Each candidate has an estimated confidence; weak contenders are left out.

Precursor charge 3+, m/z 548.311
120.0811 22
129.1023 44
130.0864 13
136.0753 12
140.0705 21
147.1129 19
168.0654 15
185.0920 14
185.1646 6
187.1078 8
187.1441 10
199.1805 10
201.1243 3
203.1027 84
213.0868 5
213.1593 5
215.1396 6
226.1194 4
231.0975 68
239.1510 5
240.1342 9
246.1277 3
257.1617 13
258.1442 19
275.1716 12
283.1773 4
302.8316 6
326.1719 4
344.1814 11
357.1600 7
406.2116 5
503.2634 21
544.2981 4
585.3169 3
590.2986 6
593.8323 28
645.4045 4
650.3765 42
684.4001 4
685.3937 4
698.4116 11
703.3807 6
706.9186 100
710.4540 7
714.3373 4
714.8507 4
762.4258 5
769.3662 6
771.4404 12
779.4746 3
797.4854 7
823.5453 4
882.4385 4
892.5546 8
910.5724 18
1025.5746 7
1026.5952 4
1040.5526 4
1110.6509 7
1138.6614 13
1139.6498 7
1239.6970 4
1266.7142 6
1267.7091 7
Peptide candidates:
  TELIVRVELSPMQK - 0.99
PTMs: none
Formula: C72H127N19O22S
Calculated monoisotopic mass: 1641.9124 Da
Intensity explained: 67%
Backbone bonds with an ion: 11 of 13
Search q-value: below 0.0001
Fragment matches: 147.11 (y1), 275.17 (y2), 406.21 (y3), 503.26 (y4), 590.30 (y5), 703.38 (y6), 544.30 (y9++), 593.83 (y10++), 650.38 (y11++), 706.92 (y12++), 771.44 (y13++), 231.10 (b2), 344.18 (b3), 129.10 (y1-H2O), 130.09 (y1-NH3), 257.16 (y2-H2O), 258.14 (y2-NH3), 585.32 (y10-NH3++), 698.41 (y12-NH3++), 213.09 (b2-H2O), 326.17 (b3-H2O), 203.10 (a2), 185.09 (int(SP)), 185.16 (int(IV-CO)), 201.12 (int(LS)), 213.16 (int(IV)), 357.16 (int(PMQ))

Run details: The sample is from Mus musculus. Sample conditions: strain: NRAS-mutated mouse melanoma cells; material: cultured melanoma cells; medium: HAM F-12 with 10% fetal bovine serum; extract: anti-ARAF immunoprecipitation, on-bead tryptic digest. Enzyme: trypsin. Instrument: Q Exactive HF-X (fragmentation by HCD).